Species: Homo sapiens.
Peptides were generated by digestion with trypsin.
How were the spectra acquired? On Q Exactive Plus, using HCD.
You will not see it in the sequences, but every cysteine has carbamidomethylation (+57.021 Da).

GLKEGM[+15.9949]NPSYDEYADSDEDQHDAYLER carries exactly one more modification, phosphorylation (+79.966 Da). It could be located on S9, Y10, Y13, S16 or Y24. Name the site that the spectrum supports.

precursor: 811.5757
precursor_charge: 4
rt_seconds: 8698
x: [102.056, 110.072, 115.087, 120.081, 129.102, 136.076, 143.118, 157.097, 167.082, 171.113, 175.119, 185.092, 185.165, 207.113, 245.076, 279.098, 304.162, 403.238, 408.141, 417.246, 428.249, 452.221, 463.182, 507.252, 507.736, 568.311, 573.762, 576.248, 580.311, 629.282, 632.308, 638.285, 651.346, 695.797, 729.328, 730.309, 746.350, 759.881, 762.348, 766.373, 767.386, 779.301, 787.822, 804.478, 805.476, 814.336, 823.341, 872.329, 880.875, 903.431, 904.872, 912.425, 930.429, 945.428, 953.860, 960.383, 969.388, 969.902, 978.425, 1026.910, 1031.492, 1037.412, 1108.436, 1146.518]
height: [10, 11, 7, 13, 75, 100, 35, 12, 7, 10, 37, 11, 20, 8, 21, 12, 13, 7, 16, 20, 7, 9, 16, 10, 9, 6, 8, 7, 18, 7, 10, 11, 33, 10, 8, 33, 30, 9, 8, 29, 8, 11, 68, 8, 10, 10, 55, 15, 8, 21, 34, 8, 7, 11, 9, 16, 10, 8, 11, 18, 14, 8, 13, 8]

With the modification on S16 there is a fit to y12²⁺ at 779.301 and y14²⁺ at 872.329; with it on Y13 there is not. Putting the modification on S16 matches y12²⁺ at 779.301, y14²⁺ at 872.329 and y15²⁺ at 953.860; putting it on Y10 does not. The ions y12²⁺ at 779.301, y14²⁺ at 872.329 and y15²⁺ at 953.860 fit S16 and not S9. The answer is S16, corresponding to GLKEGM[+15.9949]NPSYDEYADS[+79.9663]DEDQHDAYLER.

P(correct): 99%
Fragment matches: immonium Y = 136.076, y13-H3PO4²⁺ = 787.822, y14-H3PO4²⁺ = 823.341, y1 = 175.119, a2 = 143.118, y15-H3PO4²⁺ = 904.872, y12-H3PO4²⁺ = 730.309, y5 = 651.346, b7 = 746.350, y6 = 766.373, int(DE) = 245.076, y7 = 903.431, y3 = 417.246, y4 = 580.311, y17-H3PO4²⁺ = 1026.910, int(PSYD) = 463.182, int(YDE) = 408.141, y14²⁺ = 872.329, y8 = 1031.492, y18-H3PO4²⁺ = 1108.436, y2 = 304.162, int(YD) = 279.098, int(PS-CO) = 157.097, immonium H = 110.072, int(PS) = 185.092, y10²⁺ = 638.285, y12²⁺ = 779.301, b2 = 171.113, y11²⁺ = 695.797, y16-H3PO4²⁺ = 969.388, b6 = 632.308, immonium E = 102.056, y7²⁺ = 452.221, y15²⁺ = 953.860, y8-NH3²⁺ = 507.736, y9 = 1146.518, b9-H2O = 912.425, b7-NH3 = 729.328, y9²⁺ = 573.762, b9 = 930.429, y10-H2O²⁺ = 629.282, b4 = 428.249, int(PS-H2O) = 167.082, b6-CH4SO = 568.311